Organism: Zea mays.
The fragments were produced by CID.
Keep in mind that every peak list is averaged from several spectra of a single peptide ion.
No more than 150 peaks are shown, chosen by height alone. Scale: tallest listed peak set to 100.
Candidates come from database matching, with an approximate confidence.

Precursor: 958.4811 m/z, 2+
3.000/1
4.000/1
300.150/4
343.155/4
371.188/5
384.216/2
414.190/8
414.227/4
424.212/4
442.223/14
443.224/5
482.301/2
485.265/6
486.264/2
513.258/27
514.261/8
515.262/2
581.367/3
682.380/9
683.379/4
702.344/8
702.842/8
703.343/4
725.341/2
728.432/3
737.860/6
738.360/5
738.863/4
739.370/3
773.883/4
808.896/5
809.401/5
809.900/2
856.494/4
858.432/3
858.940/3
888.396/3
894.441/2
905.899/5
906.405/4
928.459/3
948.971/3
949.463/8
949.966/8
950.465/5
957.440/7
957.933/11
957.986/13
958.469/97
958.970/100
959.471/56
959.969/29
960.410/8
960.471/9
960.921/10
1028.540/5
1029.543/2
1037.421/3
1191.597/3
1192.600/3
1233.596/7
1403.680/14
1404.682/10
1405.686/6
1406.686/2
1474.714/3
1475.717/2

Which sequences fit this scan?
EAVAAAPDYGDGAFVVHVK, probability 99%

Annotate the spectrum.
b(3) at 300.150, b(4) at 371.188, a(5) at 414.227, b(5)-H2O at 424.212, b(5) at 442.223, b(5) isotope at 443.224, y(4) at 482.301, a(6) at 485.265, a(6) isotope at 486.264, b(6) at 513.258, b(6) isotope at 514.261, b(6) 2nd isotope at 515.262, y(5) at 581.367, y(13)++ at 702.344, y(13)++ isotope at 702.842, y(13)++ 2nd isotope at 703.343, b(8) at 725.341, y(6) at 728.432, y(14)++ at 737.860, y(14)++ isotope at 738.360, y(14)++ 2nd isotope at 738.863, y(14)++ 3rd isotope at 739.370, y(16)++ at 808.896, y(16)++ isotope at 809.401, y(16)++ 2nd isotope at 809.900, y(8) at 856.494, y(17)++ at 858.432, y(17)++ isotope at 858.940, b(9) at 888.396, parent-H2O++ at 949.463, parent-H2O++ isotope at 949.966, parent-H2O++ 2nd isotope at 950.465, parent++ at 958.469, parent++ isotope at 958.970, parent++ 2nd isotope at 959.471, parent++ 3rd isotope at 959.969, y(10) at 1028.540, y(10) isotope at 1029.543, y(11) at 1191.597, y(11) isotope at 1192.600, y(13) at 1403.680, y(13) isotope at 1404.682, y(13) 2nd isotope at 1405.686, y(13) 3rd isotope at 1406.686, y(14) at 1474.714, y(14) isotope at 1475.717

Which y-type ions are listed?
y4, y5, y6, y8, y10, y11, y13, y14, y16 and y17.

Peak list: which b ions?
b3, b4, b5, b6, b8 and b9.

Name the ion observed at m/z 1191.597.
For m/z 1191.597, the assignment is y(11): the last 11 residues (YGDGAFVVHVK), charge 1+.